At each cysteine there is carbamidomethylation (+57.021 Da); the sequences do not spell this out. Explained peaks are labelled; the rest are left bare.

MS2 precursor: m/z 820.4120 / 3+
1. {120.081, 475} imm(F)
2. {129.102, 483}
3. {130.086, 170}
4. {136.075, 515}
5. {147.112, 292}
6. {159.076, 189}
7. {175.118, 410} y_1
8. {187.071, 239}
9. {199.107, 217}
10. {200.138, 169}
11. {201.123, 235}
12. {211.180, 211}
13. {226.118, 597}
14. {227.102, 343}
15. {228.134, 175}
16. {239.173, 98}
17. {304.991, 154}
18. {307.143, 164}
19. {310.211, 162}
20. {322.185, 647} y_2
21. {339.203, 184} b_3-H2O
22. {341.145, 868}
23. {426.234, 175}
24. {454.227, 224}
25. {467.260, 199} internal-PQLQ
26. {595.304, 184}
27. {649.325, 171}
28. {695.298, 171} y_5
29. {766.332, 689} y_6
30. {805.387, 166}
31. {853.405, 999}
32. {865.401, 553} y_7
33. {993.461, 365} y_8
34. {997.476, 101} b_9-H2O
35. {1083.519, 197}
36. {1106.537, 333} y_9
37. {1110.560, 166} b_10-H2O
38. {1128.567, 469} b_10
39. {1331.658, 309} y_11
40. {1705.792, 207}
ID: VKEEELGETLPQLQVAEEDFR
Confidence in the match: high
Mods: none
Formula: C107H171N27O39
Calculated monoisotopic mass: 2458.2227 Da
Mass error: -3.5 ppm
Intensity explained: 40%
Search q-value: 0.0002
Protein match: Coiled-coil domain-containing protein 175 (Ccdc175, E9PVB3)
Species: Mus musculus

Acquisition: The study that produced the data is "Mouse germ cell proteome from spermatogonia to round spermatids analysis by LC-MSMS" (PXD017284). Taxon: Mus musculus. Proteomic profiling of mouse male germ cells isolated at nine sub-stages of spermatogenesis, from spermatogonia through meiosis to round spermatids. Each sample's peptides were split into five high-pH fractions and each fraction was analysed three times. Recorded for this sample: material: male germ cells; time: round spermatids; fraction: fraction 1. Proteins were cut into peptides with trypsin. Instrument and fragmentation method: Q Exactive HF, HCD.